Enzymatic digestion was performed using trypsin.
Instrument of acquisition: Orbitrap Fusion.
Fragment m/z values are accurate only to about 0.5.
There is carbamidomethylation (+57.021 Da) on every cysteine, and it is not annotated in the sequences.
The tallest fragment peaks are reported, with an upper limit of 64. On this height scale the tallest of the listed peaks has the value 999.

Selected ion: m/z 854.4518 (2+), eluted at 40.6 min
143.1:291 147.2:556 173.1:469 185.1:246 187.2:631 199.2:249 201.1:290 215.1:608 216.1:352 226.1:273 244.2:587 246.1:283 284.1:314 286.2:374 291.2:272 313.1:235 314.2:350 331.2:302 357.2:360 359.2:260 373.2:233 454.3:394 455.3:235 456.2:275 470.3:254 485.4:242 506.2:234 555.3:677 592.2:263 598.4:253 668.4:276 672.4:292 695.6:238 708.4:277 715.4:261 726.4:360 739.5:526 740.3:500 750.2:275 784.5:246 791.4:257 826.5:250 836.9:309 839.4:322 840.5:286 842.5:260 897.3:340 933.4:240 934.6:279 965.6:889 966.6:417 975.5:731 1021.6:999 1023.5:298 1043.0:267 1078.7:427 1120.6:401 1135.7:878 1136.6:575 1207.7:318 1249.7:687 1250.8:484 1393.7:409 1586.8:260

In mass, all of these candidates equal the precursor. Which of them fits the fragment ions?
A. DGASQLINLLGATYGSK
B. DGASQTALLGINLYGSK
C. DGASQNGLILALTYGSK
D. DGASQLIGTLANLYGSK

DGASQNGLILALTYGSK, choice C.

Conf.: almost certain
Explained peaks:
| m/z | ion |
|---|---|
| 965.6 | y9 |
| 1135.7 | y11 |
| 1249.7 | y12 |
| 555.3 | y5 |
| 244.2 | b3 |
| 1136.6 | y11 iso1 |
| 147.2 | y1 |
| 739.5 | y7 |
| 1250.8 | y12 iso1 |
| 173.1 | b2 |
| 1078.7 | y10 |
| 966.6 | y9 iso1 |
| 454.3 | y4 |
| 726.4 | b8-17 |
| 839.4 | b9-17 |
| 331.2 | b4 |
| 1023.5 | b11-17 |
| 668.4 | y6 |
| 226.1 | b3-18 |
| 291.2 | y3 |
| 313.1 | b4-18 |